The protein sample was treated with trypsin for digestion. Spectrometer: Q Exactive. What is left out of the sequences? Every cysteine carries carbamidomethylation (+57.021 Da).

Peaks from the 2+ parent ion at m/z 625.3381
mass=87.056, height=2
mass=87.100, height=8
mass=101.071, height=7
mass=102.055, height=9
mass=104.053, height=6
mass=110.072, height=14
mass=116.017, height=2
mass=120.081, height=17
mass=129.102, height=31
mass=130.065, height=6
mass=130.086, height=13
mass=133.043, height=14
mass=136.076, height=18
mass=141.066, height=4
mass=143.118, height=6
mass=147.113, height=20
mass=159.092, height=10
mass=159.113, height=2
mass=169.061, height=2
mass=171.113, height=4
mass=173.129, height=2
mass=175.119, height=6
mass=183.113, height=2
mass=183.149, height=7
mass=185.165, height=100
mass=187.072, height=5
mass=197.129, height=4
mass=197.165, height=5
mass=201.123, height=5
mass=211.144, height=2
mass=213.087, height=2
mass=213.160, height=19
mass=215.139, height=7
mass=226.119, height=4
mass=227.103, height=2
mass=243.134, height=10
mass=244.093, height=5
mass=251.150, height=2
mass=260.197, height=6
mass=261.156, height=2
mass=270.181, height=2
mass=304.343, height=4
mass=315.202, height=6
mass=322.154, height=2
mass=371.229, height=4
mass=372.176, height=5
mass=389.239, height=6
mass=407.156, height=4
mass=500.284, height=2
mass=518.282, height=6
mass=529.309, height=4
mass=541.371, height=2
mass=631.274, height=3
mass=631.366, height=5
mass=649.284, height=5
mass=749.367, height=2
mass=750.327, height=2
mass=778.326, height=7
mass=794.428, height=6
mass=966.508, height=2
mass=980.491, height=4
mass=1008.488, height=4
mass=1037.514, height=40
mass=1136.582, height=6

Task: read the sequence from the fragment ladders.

The precursor appears at m/z 625.3381 with charge 2+; its neutral mass is 1248.662 Da.

Reading from the C-terminal end, the y series starts at water plus a proton (19.018):
y1 147.113: +128.095 = K
y2 260.197: +113.084 = L/I
y3 389.239: +129.042 = E
y4 518.282: +129.043 = E
y5 631.366: +113.084 = L/I
y6 794.428: +163.062 = Y
y(n) 980.491: +186.063 = possibly W, or A + D, or E + G
y(n) 1037.514: +57.023 = G
y(n) 1136.582: +99.068 = V
Last y ion to MH+: 113.09 = L/I

Start at 1.007 (a proton) and follow the b series from the N-terminus:
b2 213.160: +212.153 = possibly L/I + V
b3 270.181: +57.021 = G

Reading, N- to C-terminus: LVG[gap 186.063]YLEELK (unresolved stretches are given as masses). L = Leu or Ile.

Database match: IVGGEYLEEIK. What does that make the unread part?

GE weighs 186.064, for the gap of 186.063.
Calculated mass 1248.660 Da; observed 1248.662 Da.

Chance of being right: 99%
Fragment matches: 147.113 (y1), 260.197 (y2), 389.239 (y3), 518.282 (y4), 631.366 (y5), 794.428 (y6), 980.491 (y8), 1037.514 (y9), 1136.582 (y10), 213.160 (b2), 270.181 (b3), 129.102 (y1-H2O), 130.086 (y1-NH3), 371.229 (y3-H2O), 185.165 (a2), 169.061 (internal GE-H2O), 187.072 (internal GE), 215.139 (internal LE-CO), 243.134 (internal LE), 244.093 (internal GGE), 372.176 (internal LEE), 407.156 (internal GGEY), 102.055 (Imm-E), 136.076 (Imm-Y)